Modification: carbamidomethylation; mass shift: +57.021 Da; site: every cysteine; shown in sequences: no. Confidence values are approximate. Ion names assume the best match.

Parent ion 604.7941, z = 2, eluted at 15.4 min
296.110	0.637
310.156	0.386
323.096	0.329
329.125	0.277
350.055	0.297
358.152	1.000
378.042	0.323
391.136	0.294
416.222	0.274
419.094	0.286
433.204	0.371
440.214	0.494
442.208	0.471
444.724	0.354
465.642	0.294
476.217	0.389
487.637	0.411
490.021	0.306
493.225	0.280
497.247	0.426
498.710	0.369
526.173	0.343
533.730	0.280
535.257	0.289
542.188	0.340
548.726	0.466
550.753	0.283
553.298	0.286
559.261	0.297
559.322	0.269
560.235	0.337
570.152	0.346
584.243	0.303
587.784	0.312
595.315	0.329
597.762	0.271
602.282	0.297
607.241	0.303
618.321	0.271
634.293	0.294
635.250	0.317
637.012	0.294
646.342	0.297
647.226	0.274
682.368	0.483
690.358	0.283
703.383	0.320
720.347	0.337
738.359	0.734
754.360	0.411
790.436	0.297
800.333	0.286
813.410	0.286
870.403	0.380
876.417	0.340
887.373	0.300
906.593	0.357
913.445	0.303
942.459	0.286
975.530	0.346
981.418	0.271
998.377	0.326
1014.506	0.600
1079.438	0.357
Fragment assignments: y6 at 738.359, y8 +YI at 1014.506, b5 at 634.293, b7 +LE at 876.417, y6-18 at 720.347
Proposed sequence: GHYIYLEADK (moderate)

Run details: The proteins were cleaved with trypsin. The experiment used timsTOF Pro as its mass spectrometer.